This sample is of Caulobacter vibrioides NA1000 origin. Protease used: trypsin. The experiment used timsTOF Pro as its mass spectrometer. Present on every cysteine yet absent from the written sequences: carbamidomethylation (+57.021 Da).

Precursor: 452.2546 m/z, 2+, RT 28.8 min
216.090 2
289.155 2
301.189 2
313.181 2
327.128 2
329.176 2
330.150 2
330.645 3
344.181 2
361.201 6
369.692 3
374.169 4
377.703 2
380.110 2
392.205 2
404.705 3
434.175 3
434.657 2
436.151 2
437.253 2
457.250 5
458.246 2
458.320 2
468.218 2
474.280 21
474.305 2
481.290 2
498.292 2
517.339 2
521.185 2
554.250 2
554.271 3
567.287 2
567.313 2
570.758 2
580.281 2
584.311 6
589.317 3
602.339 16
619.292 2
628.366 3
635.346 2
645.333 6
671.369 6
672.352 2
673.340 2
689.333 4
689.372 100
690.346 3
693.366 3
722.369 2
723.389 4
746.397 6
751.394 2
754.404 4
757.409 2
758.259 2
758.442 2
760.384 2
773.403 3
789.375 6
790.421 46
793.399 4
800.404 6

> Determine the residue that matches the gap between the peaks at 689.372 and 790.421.
The two peaks differ by 101.049; this matches threonine (T), residue mass 101.048.

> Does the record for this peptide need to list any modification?
No, there is none to report.

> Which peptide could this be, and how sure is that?
LTSQLWR - 99%

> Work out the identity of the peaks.
361.201 = y2, 474.280 = y3, 602.339 = y4, 689.372 = y5, 790.421 = y6, 457.250 = y3-NH3, 671.369 = y5-H2O, 672.352 = y5-NH3, 773.403 = y6-NH3

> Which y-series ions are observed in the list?
y2, y3, y4, y5 and y6.

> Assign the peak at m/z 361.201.
m/z: 361.201 | Ion: y2 | Description: the last 2 residues (WR), charge 1+

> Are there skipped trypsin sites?
There are none.